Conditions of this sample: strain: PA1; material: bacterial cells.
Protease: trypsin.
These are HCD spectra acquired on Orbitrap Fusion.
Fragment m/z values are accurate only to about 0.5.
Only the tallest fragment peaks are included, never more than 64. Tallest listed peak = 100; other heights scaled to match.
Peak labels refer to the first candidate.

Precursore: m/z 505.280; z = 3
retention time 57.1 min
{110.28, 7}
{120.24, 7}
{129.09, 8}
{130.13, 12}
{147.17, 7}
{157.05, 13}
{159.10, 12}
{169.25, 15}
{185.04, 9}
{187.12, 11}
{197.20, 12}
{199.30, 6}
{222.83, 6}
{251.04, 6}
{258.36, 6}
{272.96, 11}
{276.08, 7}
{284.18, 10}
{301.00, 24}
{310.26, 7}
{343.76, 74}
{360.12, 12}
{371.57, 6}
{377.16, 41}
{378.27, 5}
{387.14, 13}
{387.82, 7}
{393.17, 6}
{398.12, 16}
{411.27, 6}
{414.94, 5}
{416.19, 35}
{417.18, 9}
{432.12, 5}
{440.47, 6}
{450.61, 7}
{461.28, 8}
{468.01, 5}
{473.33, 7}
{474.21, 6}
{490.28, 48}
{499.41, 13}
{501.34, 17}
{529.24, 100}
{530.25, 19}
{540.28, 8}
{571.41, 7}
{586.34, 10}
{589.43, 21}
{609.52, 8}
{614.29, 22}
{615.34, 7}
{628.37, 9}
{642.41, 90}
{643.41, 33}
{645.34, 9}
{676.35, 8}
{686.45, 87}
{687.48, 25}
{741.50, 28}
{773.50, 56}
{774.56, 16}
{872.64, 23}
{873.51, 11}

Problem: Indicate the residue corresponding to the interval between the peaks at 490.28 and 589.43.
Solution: It works out to 99.15, which fits valine (V) (residue mass 99.07).

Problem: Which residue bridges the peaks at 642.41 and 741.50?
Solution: It works out to 99.09, which fits valine (V) (residue mass 99.07).

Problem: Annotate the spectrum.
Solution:
147.17 → y1 +K
276.08 → y2 +E
377.16 → y3 +T
490.28 → y4 +I
589.43 → y5 +V
686.45 → y6 +P
343.76 → y6²⁺
773.50 → y7 +S
387.14 → y7²⁺
872.64 → y8 +V
416.19 → b3 +HYD
529.24 → b4 +I
642.41 → b5 +I
741.50 → b6 +V
414.94 → b7²⁺ +S
129.09 → y1-H2O
130.13 → y1-NH3
473.33 → y4-NH3
571.41 → y5-H2O
398.12 → b3-H2O
499.41 → prec-H2O³⁺
417.18 → b3+i
530.25 → b4+i
643.41 → b5+i
687.48 → y6+i
774.56 → y7+i
873.51 → y8+i

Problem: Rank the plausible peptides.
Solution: HYDIIVSPVITEK, almost certain

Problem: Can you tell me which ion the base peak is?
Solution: The ion b4 accounts for m/z 529.24: the first 4 residues (HYDI), charge 1+.

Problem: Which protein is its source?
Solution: Large ribosomal subunit protein uL23 (rplW, A9W4Q3), residues 7 to 19.

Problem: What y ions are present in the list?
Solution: y1, y2, y3, y4, y5, y6, y7 and y8.

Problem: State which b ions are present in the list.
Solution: b3, b4, b5, b6 and b7.